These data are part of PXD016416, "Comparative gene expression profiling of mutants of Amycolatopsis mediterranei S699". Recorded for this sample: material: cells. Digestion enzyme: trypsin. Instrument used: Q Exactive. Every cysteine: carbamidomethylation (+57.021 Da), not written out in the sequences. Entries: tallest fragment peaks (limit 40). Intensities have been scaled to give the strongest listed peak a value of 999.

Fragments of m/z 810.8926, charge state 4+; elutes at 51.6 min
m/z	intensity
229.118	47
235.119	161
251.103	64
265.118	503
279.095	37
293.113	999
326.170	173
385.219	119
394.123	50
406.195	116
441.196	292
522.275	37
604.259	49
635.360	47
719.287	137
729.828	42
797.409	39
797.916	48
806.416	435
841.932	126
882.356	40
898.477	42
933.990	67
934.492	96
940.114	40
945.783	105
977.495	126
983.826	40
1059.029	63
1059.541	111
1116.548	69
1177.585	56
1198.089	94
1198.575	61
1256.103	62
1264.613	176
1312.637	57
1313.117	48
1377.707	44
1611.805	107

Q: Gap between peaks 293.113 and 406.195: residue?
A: The separation is 113.082, consistent with leucine or isoleucine (L/I) at residue mass 113.084.

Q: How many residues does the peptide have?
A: A total of 28 residues.

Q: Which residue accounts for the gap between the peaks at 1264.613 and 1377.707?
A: The distance between the peaks is 113.094, which fits the residue mass of leucine or isoleucine (L/I), 113.084.

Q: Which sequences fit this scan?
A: YELPDLDYDYSALAPHISGEINELHHTK
Match probability: 0.99

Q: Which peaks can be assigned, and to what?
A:
- 385.22: y3
- 522.28: y4
- 635.36: y5
- 1177.59: y10
- 1264.61: y11
- 1377.71: y12
- 1611.81: y14
- 806.42: y14^2+
- 841.93: y15^2+
- 898.48: y16^2+
- 933.99: y17^2+
- 977.50: y18^2+
- 1059.03: y19^2+
- 1116.55: y20^2+
- 1198.09: y21^2+
- 945.78: y25^3+
- 293.11: b2
- 406.20: b3
- 797.41: y14-18^2+
- 797.92: y14-17^2+
- 265.12: a2
- 229.12: internal-DL
- 235.12: internal-PH
- 251.10: internal-YS
- 279.10: internal-DY
- 326.17: internal-LPD
- 394.12: internal-DYD
- 441.20: internal-PDLD
- 604.26: internal-PDLDY
- 719.29: internal-PDLDYD
- 934.49: y17^2+ isotope

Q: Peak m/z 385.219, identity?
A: That's y3 at m/z 385.219, in other words the last 3 residues (HTK), charge 1+.

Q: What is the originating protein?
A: Superoxide dismutase (RAM_43515, A0A9R0P6M6), residues 4 to 31.